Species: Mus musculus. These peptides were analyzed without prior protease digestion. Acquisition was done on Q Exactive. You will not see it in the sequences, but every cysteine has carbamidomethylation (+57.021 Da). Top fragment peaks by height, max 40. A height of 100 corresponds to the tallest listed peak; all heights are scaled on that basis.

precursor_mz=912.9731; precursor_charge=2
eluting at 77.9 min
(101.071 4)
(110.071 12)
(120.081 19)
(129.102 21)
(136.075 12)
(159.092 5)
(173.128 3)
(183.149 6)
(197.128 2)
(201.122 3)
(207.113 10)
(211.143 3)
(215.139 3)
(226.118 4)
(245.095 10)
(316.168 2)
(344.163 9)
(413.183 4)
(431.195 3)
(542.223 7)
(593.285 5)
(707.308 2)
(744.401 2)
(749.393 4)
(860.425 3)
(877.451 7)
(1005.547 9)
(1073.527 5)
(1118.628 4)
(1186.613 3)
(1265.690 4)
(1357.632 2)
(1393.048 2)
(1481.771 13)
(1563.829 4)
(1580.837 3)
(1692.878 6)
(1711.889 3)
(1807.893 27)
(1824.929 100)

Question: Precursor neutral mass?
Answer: The expression (m/z − 1.00728) × 2 evaluates to 1823.932 Da.

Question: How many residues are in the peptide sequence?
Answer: Number of residues: 15.

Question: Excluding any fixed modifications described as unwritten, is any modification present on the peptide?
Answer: Yes, it is modified: acetylation on the N-terminus.

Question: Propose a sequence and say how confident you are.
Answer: [+42.0106]-AMVSEFLKQARFLEN (0.99)

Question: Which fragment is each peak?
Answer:
imm Q: 101.071
imm F: 120.081
b2: 245.095
a3: 316.168
b3: 344.163
b4-H2O: 413.183
b4: 431.195
b5-H2O: 542.223
b6: 707.308
y6: 749.393
y7-NH3: 860.425
y7: 877.451
y8: 1005.547
y9: 1118.628
y10: 1265.690
y12: 1481.771
b13: 1563.829
y13: 1580.837
b14: 1692.878
y14: 1711.889
precursor: 1824.929

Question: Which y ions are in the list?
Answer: y6, y7, y8, y9, y10, y12, y13 and y14.

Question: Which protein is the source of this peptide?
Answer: Annexin A1 (Anxa1, P10107), residues 2 to 16.

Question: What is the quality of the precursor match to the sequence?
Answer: Calc. m/z 912.9693, error +4.2 ppm.

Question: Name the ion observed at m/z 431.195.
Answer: The ion at m/z 431.195 is b4, corresponding to the first 4 residues (AMVS), charge 1+.